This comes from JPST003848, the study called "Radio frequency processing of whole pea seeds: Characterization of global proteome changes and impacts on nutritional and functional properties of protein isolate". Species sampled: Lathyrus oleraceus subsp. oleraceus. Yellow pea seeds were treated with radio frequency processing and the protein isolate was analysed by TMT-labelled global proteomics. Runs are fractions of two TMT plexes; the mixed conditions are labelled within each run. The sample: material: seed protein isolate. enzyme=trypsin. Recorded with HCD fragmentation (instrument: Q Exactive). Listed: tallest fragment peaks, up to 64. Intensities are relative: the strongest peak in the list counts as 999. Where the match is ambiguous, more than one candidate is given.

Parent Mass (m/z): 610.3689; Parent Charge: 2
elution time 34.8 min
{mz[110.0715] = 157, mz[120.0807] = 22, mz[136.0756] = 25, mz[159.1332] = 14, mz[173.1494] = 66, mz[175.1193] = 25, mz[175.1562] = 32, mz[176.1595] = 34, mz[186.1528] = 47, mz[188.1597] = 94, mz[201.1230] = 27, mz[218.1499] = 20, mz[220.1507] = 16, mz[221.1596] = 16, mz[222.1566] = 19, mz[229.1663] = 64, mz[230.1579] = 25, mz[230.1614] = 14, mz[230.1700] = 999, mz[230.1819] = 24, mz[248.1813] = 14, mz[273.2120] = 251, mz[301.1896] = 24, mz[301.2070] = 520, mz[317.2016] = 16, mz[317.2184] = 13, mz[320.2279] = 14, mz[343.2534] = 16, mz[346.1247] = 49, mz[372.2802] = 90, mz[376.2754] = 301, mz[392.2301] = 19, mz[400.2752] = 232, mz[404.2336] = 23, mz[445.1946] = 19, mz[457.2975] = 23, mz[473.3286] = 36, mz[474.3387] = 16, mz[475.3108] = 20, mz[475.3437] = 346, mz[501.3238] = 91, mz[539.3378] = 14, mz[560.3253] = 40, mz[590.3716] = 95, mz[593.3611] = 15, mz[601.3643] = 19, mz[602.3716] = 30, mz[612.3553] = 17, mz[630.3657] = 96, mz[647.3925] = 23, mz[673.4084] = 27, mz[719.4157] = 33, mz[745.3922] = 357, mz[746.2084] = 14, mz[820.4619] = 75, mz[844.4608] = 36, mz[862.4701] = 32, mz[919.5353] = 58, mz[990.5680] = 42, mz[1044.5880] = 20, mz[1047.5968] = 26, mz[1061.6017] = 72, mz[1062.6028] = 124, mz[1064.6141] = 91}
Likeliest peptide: [+229.1629]-AVTEDVK[+229.1629]
Estimated probability: 0.99
Close rivals: none
Theoretical neutral mass: 1218.7225 Da
Bond coverage: 6 of 6
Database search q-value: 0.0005
Species: Pisum sativum
Neutral mass: 1218.723 Da
Annotated peaks:
| m/z | ion |
|---|---|
| 230.17 | cleaved tag |
| 301.21 | b1 |
| 745.39 | b5 |
| 475.34 | y2 |
| 376.28 | y1 |
| 273.21 | a1 |
| 400.28 | b2 |
| 630.37 | b4 |
| 590.37 | y3 |
| 501.32 | b3 |
| 372.28 | a2 |
| 820.46 | y5 |
| 919.54 | y6 |
| 346.12 | int(TED) |
| 473.33 | a3 |
| 844.46 | b6 |
| 719.42 | y4 |
| 602.37 | a4 |
| 201.12 | int(VT) |
| 445.19 | int(VTED) |
| 601.36 | precursor-H2O^2+ |
| 612.36 | b4-H2O |